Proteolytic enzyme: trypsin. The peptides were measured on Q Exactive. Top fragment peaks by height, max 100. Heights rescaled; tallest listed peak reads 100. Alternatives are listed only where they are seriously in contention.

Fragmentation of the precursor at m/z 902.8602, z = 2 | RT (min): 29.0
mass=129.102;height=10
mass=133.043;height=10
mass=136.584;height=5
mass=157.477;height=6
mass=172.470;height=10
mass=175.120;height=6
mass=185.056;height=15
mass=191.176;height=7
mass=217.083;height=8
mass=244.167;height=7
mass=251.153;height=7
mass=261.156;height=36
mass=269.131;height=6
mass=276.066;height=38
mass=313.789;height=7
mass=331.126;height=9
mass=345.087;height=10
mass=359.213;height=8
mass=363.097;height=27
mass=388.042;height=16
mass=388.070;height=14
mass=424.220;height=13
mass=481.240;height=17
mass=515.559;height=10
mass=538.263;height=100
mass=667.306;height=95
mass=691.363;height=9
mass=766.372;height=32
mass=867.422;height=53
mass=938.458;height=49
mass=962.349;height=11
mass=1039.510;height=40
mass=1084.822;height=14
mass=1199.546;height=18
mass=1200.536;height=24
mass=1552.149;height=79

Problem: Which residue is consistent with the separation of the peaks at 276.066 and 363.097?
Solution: The match is serine (S): gap 87.031, residue mass 87.032.

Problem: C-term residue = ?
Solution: It is lysine (K).

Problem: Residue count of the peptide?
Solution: 17 residues long.

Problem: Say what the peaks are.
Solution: y1-H2O = 129.102; a1 = 133.043; internal-SE = 217.083; y3 = 261.156; b2 = 276.066; internal-SEN = 331.126; b3-H2O = 345.087; b3 = 363.097; y4 = 424.220; y5 = 481.240; y6 = 538.263; y7 = 667.306; y8 = 766.372; y9 = 867.422; y10 = 938.458; y11 = 1039.510; y12 = 1199.546

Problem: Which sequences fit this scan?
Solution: C(+57.02)DSENC(+57.02)TATVQ(+0.98)GGYGGK
Match confidence: very strong
Close rivals: nothing close

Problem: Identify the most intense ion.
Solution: m/z 538.263: y6, the last 6 residues (GGYGGK), charge 1+.

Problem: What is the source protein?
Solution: Uncharacterized protein (FUT82_11905, A0AAE6IUL9, Treponema phagedenis), residues 722 to 738.

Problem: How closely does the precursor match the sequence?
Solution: The error is +1.0 ppm relative to the theoretical m/z of 902.8593.